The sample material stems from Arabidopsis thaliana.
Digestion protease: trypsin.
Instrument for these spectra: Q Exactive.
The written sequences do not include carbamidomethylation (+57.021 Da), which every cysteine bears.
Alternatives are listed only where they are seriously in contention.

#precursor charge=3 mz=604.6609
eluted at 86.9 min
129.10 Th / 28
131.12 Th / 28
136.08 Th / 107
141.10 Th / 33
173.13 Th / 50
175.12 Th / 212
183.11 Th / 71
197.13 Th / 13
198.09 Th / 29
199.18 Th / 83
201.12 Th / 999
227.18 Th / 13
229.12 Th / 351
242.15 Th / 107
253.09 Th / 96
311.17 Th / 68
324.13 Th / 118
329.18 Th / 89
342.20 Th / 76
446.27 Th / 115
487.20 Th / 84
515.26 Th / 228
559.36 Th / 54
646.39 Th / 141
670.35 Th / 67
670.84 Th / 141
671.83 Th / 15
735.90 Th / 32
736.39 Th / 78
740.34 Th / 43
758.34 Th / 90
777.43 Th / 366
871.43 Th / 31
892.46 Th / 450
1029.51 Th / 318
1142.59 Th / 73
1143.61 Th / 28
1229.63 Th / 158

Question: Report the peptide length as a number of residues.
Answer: Length: 16 residues.

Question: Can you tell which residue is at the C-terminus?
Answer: Arginine (R).

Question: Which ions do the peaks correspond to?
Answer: 175.12 [y1], 199.18 [int. LI-CO], 201.12 [a2], 227.18 [int. LI], 229.12 [b2], 242.15 [int. LQ], 253.09 [int. HD], 311.17 [int. LQS-H2O], 329.18 [int. LQS], 342.20 [b3], 446.27 [y4], 515.26 [y9 2+], 559.36 [y5], 646.39 [y6], 670.35 [y12-H2O 2+], 670.84 [y12-NH3 2+], 735.90 [y13 2+], 777.43 [y7], 892.46 [y8], 1029.51 [y9], 1142.59 [y10], 1229.63 [y11]

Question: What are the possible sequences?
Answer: DLILQSLHDMSLSALR
Confidence: 0.99
Competing matches: none close

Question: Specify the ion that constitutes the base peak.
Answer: The signal at m/z 201.12 is annotated a2: the first 2 residues (DL), charge 1+, minus CO.